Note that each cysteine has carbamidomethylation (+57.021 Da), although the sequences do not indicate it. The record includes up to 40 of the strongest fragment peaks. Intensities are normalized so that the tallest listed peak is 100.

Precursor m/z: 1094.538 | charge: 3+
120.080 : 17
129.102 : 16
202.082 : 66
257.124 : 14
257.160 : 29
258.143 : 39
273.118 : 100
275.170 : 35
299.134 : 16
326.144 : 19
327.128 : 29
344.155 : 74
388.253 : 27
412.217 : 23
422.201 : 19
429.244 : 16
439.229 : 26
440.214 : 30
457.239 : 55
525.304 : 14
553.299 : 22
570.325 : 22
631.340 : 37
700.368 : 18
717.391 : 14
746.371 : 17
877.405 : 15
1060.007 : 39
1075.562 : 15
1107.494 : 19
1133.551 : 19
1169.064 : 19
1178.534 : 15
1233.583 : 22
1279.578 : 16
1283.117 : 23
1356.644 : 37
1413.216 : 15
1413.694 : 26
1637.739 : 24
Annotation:
y2 275.170
y3 388.253
y5 631.340
y6 746.371
y7 877.405
y9 1107.494
y10 1178.534
y11 1279.578
y14 1637.739
y18^2 1060.007
y19^2 1133.551
y20^2 1169.064
y21^2 1233.583
y22^2 1283.117
y23^2 1356.644
b2 202.082
b3 273.118
b4 344.155
b5 457.239
b6 570.325
b7 717.391
y1-18 129.102
y2-18 257.160
y2-17 258.143
b4-18 326.144
b4-17 327.128
b5-18 439.229
b5-17 440.214
b6-17 553.299
b7-17 700.368
a5 429.244
internal NAA 257.124
immonium F 120.080
Top hit: SNAALLFVEAFPIRDPNFTATEMDNEIQK (firm, 99%)
Modified residues: none | Calculated mass: 3280.6074 Da | Backbone bonds with an ion: 19 of 28 | From protein: Condensin-2 complex subunit G2 (Ncapg2, Q6DFV1) | Protein positions: 347-375 | Species: Mus musculus | Measured neutral mass: 3280.592 Da

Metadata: Biological source: Mus musculus. Sample details: material: male germ cells; fraction: fraction 3. Digestion of the proteins employed trypsin. Setup: Q Exactive HF, HCD.